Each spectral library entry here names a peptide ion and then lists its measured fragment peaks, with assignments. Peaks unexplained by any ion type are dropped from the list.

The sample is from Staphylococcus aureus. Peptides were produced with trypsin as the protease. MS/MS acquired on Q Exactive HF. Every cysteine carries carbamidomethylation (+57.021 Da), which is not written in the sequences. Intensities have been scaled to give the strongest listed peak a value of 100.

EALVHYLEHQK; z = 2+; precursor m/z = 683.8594
m/z: 101.071 | I: 12 "Imm-Q"
m/z: 110.072 | I: 100 "Imm-H"
m/z: 129.102 | I: 27 "y1-H2O"
m/z: 130.086 | I: 13 "y1-NH3"
m/z: 136.076 | I: 9 "Imm-Y"
m/z: 147.113 | I: 15 "y1"
m/z: 173.092 | I: 26 "a2"
m/z: 183.077 | I: 16 "b2-H2O"
m/z: 185.129 | I: 8 "internal-AL"
m/z: 201.087 | I: 82 "b2"
m/z: 237.135 | I: 12 "internal-VH"
m/z: 249.098 | I: 10 "internal-EH-H2O"
m/z: 257.161 | I: 18 "y2-H2O"
m/z: 258.145 | I: 28 "y2-NH3"
m/z: 266.125 | I: 18 "internal-HQ"
m/z: 267.109 | I: 10 "internal-EH"
m/z: 273.135 | I: 7 "internal-HY-CO"
m/z: 275.171 | I: 10 "y2"
m/z: 296.161 | I: 12 "b3-H2O"
m/z: 301.130 | I: 17 "internal-HY"
m/z: 314.171 | I: 31 "b3"
m/z: 412.230 | I: 26 "y3"
m/z: 414.214 | I: 7 "internal-HYL"
m/z: 477.744 | I: 14 "y7++"
m/z: 532.287 | I: 10 "b5-H2O"
m/z: 541.273 | I: 9 "y4"
m/z: 543.256 | I: 20 "internal-HYLE"
m/z: 550.298 | I: 10 "b5"
m/z: 654.357 | I: 16 "y5"
m/z: 713.362 | I: 9 "b6"
m/z: 817.421 | I: 19 "y6"
m/z: 937.475 | I: 9 "b8-H2O"
m/z: 954.481 | I: 20 "y7"
Conf.: almost certain

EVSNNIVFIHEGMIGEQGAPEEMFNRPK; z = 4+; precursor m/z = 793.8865
m/z: 227.103 | I: 11 "internal-PE"
m/z: 228.134 | I: 5 "internal-NI"
m/z: 229.093 | I: 5 "internal-NN"
m/z: 229.119 | I: 7 "b2"
m/z: 244.166 | I: 5 "y2"
m/z: 267.109 | I: 4 "internal-HE"
m/z: 297.120 | I: 5 "internal-GEQ-H2O"
m/z: 298.139 | I: 4 "b3-H2O"
m/z: 315.130 | I: 4 "internal-GEQ"
m/z: 316.125 | I: 10 "internal-SNN"
m/z: 327.203 | I: 4 "internal-NIV"
m/z: 356.145 | I: 9 "internal-PEE"
m/z: 398.219 | I: 4 "internal-FIH"
m/z: 400.267 | I: 4 "y3"
m/z: 412.182 | I: 4 "b4-H2O"
m/z: 429.209 | I: 5 "internal-SNNI"
m/z: 455.171 | I: 3 "internal-HEGM"
m/z: 497.285 | I: 4 "y4-NH3"
m/z: 514.310 | I: 7 "y4"
m/z: 526.225 | I: 7 "b5-H2O"
m/z: 574.282 | I: 30 "y9++"
m/z: 639.311 | I: 8 "b6-H2O"
m/z: 661.378 | I: 14 "y5"
m/z: 921.462 | I: 24 "y7"
m/z: 1050.504 | I: 14 "y8"
m/z: 1078.995 | I: 6 "y19++"
m/z: 1079.498 | I: 8 "y19++ isotope"
m/z: 1129.548 | I: 4 "y9-H2O"
m/z: 1130.536 | I: 9 "y9-NH3"
m/z: 1147.557 | I: 100 "y9"
m/z: 1218.595 | I: 6 "y10"
m/z: 1258.602 | I: 4 "y22++"
m/z: 1275.615 | I: 19 "y11"
m/z: 1386.650 | I: 4 "y12-NH3"
m/z: 1403.674 | I: 5 "y12"
m/z: 1589.738 | I: 8 "y14"
Conf.: almost certain

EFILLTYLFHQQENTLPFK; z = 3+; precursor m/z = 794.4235
m/z: 249.124 | I: 93 "a2"
m/z: 259.108 | I: 24 "b2-H2O"
m/z: 277.118 | I: 71 "b2"
m/z: 294.182 | I: 24 "y2"
m/z: 360.192 | I: 15 "internal-LTY-H2O"
m/z: 372.192 | I: 30 "b3-H2O"
m/z: 378.202 | I: 14 "internal-LTY"
m/z: 390.202 | I: 26 "b3"
m/z: 391.234 | I: 100 "y3"
m/z: 976.509 | I: 10 "y8"
m/z: 1104.565 | I: 12 "y9"
m/z: 1241.625 | I: 20 "y10"
m/z: 1388.686 | I: 9 "y11"
Conf.: almost certain

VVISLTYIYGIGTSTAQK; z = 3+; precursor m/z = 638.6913
m/z: 136.076 | I: 100 "Imm-Y"
m/z: 147.113 | I: 22 "y1"
m/z: 171.149 | I: 51 "a2"
m/z: 199.144 | I: 38 "b2"
m/z: 258.145 | I: 21 "y2-NH3"
m/z: 275.172 | I: 10 "y2"
m/z: 346.209 | I: 15 "y3"
m/z: 378.202 | I: 9 "internal-LTY"
m/z: 381.250 | I: 9 "b4-H2O"
m/z: 447.257 | I: 14 "y4"
m/z: 534.291 | I: 19 "y5"
m/z: 595.382 | I: 9 "b6-H2O"
m/z: 635.334 | I: 11 "y6"
m/z: 674.347 | I: 13 "y7-H2O"
m/z: 692.357 | I: 64 "y7"
m/z: 805.440 | I: 10 "y8"
m/z: 862.463 | I: 30 "y9"
m/z: 1025.524 | I: 19 "y10"
Conf.: almost certain